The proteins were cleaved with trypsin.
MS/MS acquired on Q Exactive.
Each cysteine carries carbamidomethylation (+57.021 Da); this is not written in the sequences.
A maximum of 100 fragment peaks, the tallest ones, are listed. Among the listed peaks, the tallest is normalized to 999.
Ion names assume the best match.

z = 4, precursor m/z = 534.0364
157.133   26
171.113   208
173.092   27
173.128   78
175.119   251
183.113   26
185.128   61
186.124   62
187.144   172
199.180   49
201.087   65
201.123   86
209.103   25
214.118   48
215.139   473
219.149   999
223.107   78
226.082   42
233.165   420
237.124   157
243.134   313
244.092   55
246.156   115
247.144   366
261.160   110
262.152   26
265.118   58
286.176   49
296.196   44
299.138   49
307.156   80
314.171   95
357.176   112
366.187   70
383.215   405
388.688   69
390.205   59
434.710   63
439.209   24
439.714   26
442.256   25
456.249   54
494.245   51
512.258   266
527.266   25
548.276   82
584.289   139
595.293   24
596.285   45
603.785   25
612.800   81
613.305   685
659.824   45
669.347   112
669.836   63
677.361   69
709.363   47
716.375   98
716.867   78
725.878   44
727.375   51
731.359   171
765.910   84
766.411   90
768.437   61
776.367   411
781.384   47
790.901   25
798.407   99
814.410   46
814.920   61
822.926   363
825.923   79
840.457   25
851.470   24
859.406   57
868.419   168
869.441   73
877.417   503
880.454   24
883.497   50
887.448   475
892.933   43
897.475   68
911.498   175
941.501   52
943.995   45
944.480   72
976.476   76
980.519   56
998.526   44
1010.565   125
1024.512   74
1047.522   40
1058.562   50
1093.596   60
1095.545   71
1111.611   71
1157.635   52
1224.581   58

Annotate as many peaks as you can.
175.119 y1+; 246.156 y2+; 383.215 y3+; 512.258 y4+; 613.305 y5+; 307.156 y5++; 776.367 y6+; 388.688 y6++; 877.417 y7+; 439.209 y7++; 976.476 y8+; 1047.522 y9+; 659.824 y11++; 716.375 y12++; 765.910 y13++; 822.926 y14++; 887.448 y15++; 943.995 y16++; 247.144 b2+; 1157.635 b10+; 944.480 b16++; 366.187 y3-NH3+; 494.245 y4-H2O+; 595.293 y5-H2O+; 596.285 y5-NH3+; 859.406 y7-H2O+; 814.410 y14-NH3++; 219.149 a2+; 171.113 internal AV; 173.128 internal VT-CO; 183.113 internal VT-H2O; 186.124 internal NV-CO; 201.123 internal VT; 209.103 internal HA; 214.118 internal NV; 215.139 internal LE-CO; 226.082 internal EN-H2O; 233.165 internal FL-CO; 237.124 internal TY-CO; 243.134 internal LE; 244.092 internal EN; 261.160 internal FL; 265.118 internal TY; 357.176 internal LEN; 390.205 internal FLE; 456.249 internal LENV; 439.714 y7++ isotope; 766.411 y13++ isotope

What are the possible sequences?
VFLENVIRDAVTYTEHAR
P(correct): 99%
Lower-ranked matches: none

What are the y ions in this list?
y1, y2, y3, y4, y5, y6, y7, y8, y9, y11, y12, y13, y14, y15 and y16.

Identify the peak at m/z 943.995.
Assignment for m/z 943.995: y16++, i.e. the last 16 residues (LENVIRDAVTYTEHAR), charge 2+.

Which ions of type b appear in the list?
b2, b10 and b16.